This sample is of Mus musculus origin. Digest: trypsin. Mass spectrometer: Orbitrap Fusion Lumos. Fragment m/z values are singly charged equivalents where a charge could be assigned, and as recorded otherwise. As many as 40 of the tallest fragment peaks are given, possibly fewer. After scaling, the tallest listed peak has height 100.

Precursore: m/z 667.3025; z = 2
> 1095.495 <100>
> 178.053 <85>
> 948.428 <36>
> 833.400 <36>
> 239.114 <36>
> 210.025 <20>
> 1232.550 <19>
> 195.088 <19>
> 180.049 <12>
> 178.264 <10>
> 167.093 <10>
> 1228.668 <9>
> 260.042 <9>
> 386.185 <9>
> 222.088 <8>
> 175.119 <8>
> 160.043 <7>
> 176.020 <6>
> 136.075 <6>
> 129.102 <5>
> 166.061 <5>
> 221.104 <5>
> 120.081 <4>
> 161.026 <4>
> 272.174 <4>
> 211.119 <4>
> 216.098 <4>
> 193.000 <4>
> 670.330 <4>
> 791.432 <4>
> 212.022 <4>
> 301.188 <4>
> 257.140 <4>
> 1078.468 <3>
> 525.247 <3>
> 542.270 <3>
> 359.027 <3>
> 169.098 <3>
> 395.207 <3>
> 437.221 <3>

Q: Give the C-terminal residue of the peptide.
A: R (arginine).

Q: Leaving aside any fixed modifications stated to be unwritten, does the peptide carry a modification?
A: No, none to report.

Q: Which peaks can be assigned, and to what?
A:
175.119	y1
395.207	y3
542.270	y4
670.330	y5
833.400	y6
948.428	y7
1095.495	y8
1232.550	y9
239.114	b2
386.185	b3
525.247	y4-NH3
1078.468	y8-NH3
221.104	b2-H2O
211.119	a2
120.081	imm. F
136.075	imm. Y

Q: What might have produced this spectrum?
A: THFDYQFGYR, probability 0.99

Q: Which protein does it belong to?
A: La-related protein 1 (Larp1, Q6ZQ58), residues 332 to 341.